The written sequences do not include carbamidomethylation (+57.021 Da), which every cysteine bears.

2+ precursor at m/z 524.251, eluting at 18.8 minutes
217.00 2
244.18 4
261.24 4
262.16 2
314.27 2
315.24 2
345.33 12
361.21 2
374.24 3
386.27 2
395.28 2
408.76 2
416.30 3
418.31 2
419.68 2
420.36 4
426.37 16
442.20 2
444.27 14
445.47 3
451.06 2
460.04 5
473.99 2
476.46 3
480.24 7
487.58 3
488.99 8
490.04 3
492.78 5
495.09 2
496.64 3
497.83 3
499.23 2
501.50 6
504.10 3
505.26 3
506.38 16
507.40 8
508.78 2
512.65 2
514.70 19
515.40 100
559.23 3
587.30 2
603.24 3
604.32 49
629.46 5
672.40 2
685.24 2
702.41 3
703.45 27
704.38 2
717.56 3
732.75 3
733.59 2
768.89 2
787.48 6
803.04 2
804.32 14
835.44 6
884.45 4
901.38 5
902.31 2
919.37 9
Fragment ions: 261.24 (y2+); 345.33 (b4+); 374.24 (y3+); 426.37 (b5-H2O+); 444.27 (b5+); 488.99 (y9++); 515.40 (parent-H2O++); 559.23 (b6+); 587.30 (y5-NH3+); 604.32 (y5+); 703.45 (y6+); 704.38 (y6+ isotope); 804.32 (y7+); 884.45 (b9-NH3+); 919.37 (y8+)
ID: AGDTVDN[Deamidated]LNK
Certainty: very likely, 95%
Formula: C42H70N12O19
Calculated mass: 1046.4880 Da
Explained intensity: 59%
Backbone bonds with an ion: 8 of 9
Measured neutral mass: 1046.487 Da
Order not shown by the fragments: N9-K10

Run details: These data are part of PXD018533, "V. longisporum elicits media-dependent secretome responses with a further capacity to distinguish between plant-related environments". In terms of species, the sample is from Verticillium longisporum. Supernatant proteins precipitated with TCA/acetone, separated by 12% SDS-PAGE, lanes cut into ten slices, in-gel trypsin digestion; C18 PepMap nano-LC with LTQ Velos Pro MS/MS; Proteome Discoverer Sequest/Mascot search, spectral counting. The sample: strain: Vl43; material: culture supernatant (exoproteome); medium: simulated xylem medium; time: 4 days in test medium after 4 days pre-culture. The protease here was trypsin. How were the spectra acquired? On LTQ Orbitrap Velos, using CID. The fragment scans are low resolution (about ±0.5 m/z).